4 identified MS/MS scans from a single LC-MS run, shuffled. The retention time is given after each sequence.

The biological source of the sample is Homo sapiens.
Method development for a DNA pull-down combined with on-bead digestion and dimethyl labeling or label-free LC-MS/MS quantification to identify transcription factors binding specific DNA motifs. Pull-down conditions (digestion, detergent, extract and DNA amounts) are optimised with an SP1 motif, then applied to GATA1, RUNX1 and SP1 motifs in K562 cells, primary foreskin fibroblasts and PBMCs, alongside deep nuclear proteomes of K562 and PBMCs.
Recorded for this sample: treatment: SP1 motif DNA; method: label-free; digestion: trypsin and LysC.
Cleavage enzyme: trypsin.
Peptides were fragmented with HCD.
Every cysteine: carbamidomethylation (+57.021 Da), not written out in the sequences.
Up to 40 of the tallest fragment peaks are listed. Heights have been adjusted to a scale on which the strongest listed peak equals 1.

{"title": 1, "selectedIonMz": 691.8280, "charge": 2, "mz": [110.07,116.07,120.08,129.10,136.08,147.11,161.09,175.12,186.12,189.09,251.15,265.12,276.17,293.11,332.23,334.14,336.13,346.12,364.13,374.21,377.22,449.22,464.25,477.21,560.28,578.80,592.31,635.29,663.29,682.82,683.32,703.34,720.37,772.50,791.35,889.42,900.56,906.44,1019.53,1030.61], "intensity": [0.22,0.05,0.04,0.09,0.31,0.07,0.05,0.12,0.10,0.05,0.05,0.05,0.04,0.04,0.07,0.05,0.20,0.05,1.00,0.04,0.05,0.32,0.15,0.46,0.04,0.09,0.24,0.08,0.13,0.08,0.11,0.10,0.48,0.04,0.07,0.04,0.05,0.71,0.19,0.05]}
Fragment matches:
- y1, 175.12
- y2, 276.17
- y3, 377.22
- y4, 464.25
- y5, 592.31
- y6, 720.37
- y7, 906.44
- y8, 1019.53
- y9²⁺, 578.80
- b3, 364.13
- b4, 477.21
- b5, 663.29
- b6, 791.35
- y6-NH3, 703.34
- y7-NH3, 889.42
- b3-H2O, 346.12
- a3, 336.13
- a4, 449.22
- a5, 635.29
- parent-H2O²⁺, 682.82
- parent-NH3²⁺, 683.32
- int(ST-CO), 161.09
- int(ST), 189.09
- int(HL), 251.15
- H immonium, 110.07
Best candidate: [Gln->pyro-Glu]-QDHLWQQSTTR
Reliability: very strong
RT: 45.9 min

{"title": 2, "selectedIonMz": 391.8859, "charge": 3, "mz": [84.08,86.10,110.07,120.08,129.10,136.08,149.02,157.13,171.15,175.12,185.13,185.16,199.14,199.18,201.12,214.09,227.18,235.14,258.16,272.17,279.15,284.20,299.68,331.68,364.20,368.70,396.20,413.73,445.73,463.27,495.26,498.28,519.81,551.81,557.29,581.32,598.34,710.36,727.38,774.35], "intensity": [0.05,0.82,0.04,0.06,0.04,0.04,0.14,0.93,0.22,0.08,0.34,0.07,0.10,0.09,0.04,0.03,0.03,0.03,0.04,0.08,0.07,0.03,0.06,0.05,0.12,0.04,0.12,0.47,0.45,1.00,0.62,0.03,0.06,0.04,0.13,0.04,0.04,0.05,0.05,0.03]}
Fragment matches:
- y1, 175.12
- y2, 272.17
- y4²⁺, 258.16
- y5²⁺, 331.68
- y6²⁺, 396.20
- y7²⁺, 445.73
- y8²⁺, 495.26
- y9²⁺, 551.81
- b2, 185.13
- b3, 284.20
- y4-NH3, 498.28
- y5-CH4SO, 598.34
- y5-CH4SO²⁺, 299.68
- y6-CH4SO, 727.38
- y6-NH3, 774.35
- y6-CH4SO²⁺, 364.20
- y7-CH4SO²⁺, 413.73
- y8-CH4SO²⁺, 463.27
- y9-CH4SO²⁺, 519.81
- a2, 157.13
- int(VV-CO), 171.15
- int(VV), 199.14
- L/I immonium, 86.10
Best candidate: ALVVEM[Oxidation]SRPR
Reliability: very strong
RT: 24.2 min

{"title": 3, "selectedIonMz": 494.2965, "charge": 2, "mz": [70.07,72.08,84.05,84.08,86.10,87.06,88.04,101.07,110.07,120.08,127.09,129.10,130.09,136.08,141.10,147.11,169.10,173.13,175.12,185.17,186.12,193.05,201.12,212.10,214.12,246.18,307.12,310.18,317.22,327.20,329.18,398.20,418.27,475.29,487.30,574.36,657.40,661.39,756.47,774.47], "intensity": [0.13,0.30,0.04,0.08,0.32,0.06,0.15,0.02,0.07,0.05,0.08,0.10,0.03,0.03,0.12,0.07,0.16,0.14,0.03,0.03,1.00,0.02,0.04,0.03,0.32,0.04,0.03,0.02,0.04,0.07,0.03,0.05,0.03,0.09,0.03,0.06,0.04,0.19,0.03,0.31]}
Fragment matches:
- y1, 147.11
- y2, 246.18
- y3, 317.22
- y4, 418.27
- y5, 475.29
- y6, 574.36
- y7, 661.39
- y8, 774.47
- b2, 214.12
- b3, 327.20
- y1-H2O, 129.10
- y1-NH3, 130.09
- y8-H2O, 756.47
- b3-NH3, 310.18
- a1, 87.06
- a2, 186.12
- int(LS-CO), 173.13
- int(LS), 201.12
- int(VGTA), 329.18
- V immonium, 72.08
- K-NH3 immonium, 84.08
- L/I immonium, 86.10
Best candidate: NVLSVGTAVK
Reliability: very strong
RT: 46.9 min

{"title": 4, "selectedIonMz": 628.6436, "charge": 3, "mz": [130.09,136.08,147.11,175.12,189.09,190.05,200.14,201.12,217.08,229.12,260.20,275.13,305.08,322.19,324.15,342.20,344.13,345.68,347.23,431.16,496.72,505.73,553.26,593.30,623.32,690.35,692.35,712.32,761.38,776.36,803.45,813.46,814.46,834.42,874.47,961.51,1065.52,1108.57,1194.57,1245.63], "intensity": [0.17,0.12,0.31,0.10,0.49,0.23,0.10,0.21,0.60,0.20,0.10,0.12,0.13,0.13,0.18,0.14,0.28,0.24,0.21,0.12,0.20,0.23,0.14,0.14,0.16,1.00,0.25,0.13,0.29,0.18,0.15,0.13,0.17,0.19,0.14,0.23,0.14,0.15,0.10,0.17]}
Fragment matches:
- y1, 147.11
- y2, 260.20
- y3, 347.23
- y5, 593.30
- y6, 690.35
- y6²⁺, 345.68
- y7, 761.38
- y8, 874.47
- y9, 961.51
- y10, 1108.57
- y11, 1245.63
- y11²⁺, 623.32
- y14²⁺, 834.42
- b2, 217.08
- b6, 776.36
- b8²⁺, 505.73
- b10, 1194.57
- y1-NH3, 130.09
- b8-H2O²⁺, 496.72
- b9-H2O²⁺, 553.26
- a2, 189.09
- int(SL), 201.12
- int(EV), 229.12
- int(HH), 275.13
- int(WH), 324.15
- int(PMD), 344.13
- int(PMDS), 431.16
Best candidate: SEVWHHFSLAPMDSLK
Reliability: very strong
RT: 82.2 min